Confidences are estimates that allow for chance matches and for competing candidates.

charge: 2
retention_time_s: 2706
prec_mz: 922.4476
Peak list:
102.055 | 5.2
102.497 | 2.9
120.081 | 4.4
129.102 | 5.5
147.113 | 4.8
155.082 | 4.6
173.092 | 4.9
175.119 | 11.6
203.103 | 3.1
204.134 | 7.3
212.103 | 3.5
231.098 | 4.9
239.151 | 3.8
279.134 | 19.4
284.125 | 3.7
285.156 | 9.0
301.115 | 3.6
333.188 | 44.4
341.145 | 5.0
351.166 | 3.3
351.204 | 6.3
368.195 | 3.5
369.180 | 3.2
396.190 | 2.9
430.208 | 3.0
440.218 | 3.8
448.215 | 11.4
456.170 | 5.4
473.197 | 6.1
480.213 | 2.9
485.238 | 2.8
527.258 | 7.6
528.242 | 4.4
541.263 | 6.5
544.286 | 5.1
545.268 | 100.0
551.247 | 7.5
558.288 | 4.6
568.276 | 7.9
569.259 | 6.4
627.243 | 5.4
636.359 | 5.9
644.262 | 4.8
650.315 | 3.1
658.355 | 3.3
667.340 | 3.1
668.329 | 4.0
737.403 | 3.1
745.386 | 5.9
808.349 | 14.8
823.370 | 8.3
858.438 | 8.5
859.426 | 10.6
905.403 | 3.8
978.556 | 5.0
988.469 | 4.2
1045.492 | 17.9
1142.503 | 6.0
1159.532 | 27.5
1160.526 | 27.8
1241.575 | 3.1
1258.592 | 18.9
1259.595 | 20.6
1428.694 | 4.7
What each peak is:
mz,ion
175.119,y_1
333.188,y_3
448.215,y_4
545.268,y_5
658.355,y_6
745.386,y_7
859.426,y_8
988.469,y_9
1045.492,y_10
1159.532,y_11
1258.592,y_12
1428.694,y_14
173.092,b_2
473.197,b_5
430.208,y_4-H2O
527.258,y_5-H2O
528.242,y_5-NH3
1142.503,y_11-NH3
1241.575,y_12-NH3
155.082,b_2-H2O
284.125,b_3-H2O
456.170,b_5-NH3
568.276,b_6-H2O
569.259,b_6-NH3
667.340,b_7-H2O
668.329,b_7-NH3
203.103,TE-CO internal
231.098,TE internal
285.156,NGL internal
301.115,ENG internal
102.055,imm. E
1160.526,y_11 isotope
1259.595,y_12 isotope
Suggested sequence: ATENGLVNGENSIPN(+0.98)GTR
Chance of being right: 98%
Other candidates: none
Modifications: deamidation on N15 | Chemical formula: C74H122N24O31 | Calculated monoisotopic mass: 1842.8708 Da | Error: +5.3 ppm | Explained intensity: 70% | Bond coverage: 14 of 17 | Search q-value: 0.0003 | Taxon: Homo sapiens

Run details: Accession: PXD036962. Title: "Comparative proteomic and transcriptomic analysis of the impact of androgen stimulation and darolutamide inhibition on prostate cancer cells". In terms of species, the sample is from Homo sapiens. Recorded for this sample: strain: VCaP; material: prostate cancer cell line. The proteins underwent trypsin digestion. Instrument: Q Exactive Plus, HCD.